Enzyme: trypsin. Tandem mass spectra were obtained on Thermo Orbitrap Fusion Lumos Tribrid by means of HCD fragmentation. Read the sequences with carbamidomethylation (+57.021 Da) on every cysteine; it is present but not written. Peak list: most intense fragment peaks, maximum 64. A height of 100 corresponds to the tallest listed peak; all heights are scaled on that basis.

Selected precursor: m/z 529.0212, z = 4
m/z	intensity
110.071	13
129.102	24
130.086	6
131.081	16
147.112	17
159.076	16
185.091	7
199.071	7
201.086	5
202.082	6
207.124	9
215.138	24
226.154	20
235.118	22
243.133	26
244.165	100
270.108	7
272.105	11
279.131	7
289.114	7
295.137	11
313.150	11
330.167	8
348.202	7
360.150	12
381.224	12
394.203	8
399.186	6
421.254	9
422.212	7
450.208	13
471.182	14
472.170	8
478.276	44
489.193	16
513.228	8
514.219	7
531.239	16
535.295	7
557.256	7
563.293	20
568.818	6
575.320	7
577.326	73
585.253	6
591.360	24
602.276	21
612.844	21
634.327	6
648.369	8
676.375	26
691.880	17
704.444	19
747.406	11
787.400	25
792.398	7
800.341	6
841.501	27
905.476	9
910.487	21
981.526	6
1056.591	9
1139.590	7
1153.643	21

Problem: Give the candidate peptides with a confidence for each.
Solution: IESSNAESAAPSQHLLPHPK
Confidence: 0.99

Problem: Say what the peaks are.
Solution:
147.112 → y1
244.165 → y2
381.224 → y3
478.276 → y4
591.360 → y5
704.444 → y6
841.501 → y7
421.254 → y7++
1056.591 → y9
1153.643 → y10
577.326 → y10++
612.844 → y11++
648.369 → y12++
691.880 → y13++
243.133 → b2
330.167 → b3
531.239 → b5
602.276 → b6
129.102 → y1-H2O
130.086 → y1-NH3
226.154 → y2-H2O
568.818 → y10-NH3++
399.186 → b4-H2O
513.228 → b5-H2O
585.253 → b6-NH3
800.341 → b8-H2O
215.138 → a2
131.081 → int SA-CO
159.076 → int SA
185.091 → int PS
201.086 → int AE
202.082 → int SN
207.124 → int PH-CO
235.118 → int PH
289.114 → int SSN
295.137 → int PSQ-H2O
313.150 → int PSQ
348.202 → int LPH
360.150 → int SSNA
450.208 → int PSQH
563.293 → int PSQHL
676.375 → int PSQHLL
110.071 → imm H

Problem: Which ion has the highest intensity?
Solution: Ion: y2. m/z: 244.165. Corresponds to the last 2 residues (PK), charge 1+.